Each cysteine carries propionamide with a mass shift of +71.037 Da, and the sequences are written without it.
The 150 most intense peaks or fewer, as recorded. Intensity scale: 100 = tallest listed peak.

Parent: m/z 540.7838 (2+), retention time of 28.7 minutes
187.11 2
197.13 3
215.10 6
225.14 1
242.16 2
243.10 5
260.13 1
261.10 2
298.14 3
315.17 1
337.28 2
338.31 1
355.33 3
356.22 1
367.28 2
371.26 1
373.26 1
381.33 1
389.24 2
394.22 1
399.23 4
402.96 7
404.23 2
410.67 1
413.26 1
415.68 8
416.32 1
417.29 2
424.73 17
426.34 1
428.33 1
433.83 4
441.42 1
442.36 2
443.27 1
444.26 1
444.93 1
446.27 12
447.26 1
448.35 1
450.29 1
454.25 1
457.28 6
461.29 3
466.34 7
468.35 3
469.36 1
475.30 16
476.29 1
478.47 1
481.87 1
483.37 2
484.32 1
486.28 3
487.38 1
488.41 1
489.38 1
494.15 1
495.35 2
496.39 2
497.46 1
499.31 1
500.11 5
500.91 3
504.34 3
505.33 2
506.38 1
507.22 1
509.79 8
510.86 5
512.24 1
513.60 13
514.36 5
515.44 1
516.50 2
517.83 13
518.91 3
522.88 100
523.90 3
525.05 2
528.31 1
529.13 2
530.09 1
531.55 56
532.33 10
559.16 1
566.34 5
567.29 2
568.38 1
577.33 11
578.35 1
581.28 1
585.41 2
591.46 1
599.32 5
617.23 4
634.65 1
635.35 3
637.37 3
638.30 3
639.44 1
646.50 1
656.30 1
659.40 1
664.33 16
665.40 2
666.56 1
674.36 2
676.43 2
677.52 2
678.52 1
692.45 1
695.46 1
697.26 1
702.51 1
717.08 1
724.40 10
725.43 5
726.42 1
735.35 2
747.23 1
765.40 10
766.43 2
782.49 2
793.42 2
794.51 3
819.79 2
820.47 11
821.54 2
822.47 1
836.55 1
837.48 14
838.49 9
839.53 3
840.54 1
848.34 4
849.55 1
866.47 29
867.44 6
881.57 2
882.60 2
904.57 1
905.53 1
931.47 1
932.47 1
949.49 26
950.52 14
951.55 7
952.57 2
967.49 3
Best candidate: LTTTSMGKEL (prob. 99%)
Chemical formula: C45H81N11O17S; Calculated mass: 1079.5533 Da; Precursor mass error: -0.2 ppm; Explained intensity: 41%; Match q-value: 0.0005; Measured neutral mass: 1079.553 Da
Fragment annotation: 531.55 (parent-H2O(2+)); 866.47 (y8); 949.49 (b9); 424.73 (y8-H2O(2+)); 475.30 (b9(2+) or y9-H2O(2+)); 664.33 (y6); 950.52 (b9 iso1); 446.27 (y4); 577.33 (y5); 820.47 (b8); 765.40 (y7); 867.44 (y8 iso1); 215.10 (b2); 848.34 (y8-H2O); 399.23 (b4-H2O); 617.23 (b6-H2O); 504.34 (b5); 298.14 (b3-H2O); 967.49 (y9); 635.35 (b6); 486.28 (b5-H2O); 197.13 (b2-H2O); 665.40 (y6 iso1); 261.10 (y2); 187.11 (a2); 821.54 (b8 iso1); 766.43 (y7 iso1); 447.26 (y4 iso1); 578.35 (y5 iso1)

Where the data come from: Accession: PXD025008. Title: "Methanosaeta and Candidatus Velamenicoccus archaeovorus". Recorded for this sample: run type: fraction series; organism: Methanosaeta and Candidatus Velamenicoccus archaeovorus (enrichment culture); material: cells; medium: methanogenic medium with limonene as carbon source; fraction: gel slice 10. The peptides result from digestion with trypsin. The instrument was LTQ Orbitrap Velos, and the fragmentation method was CID. Fragment masses are of low resolution, good to about 0.5 m/z.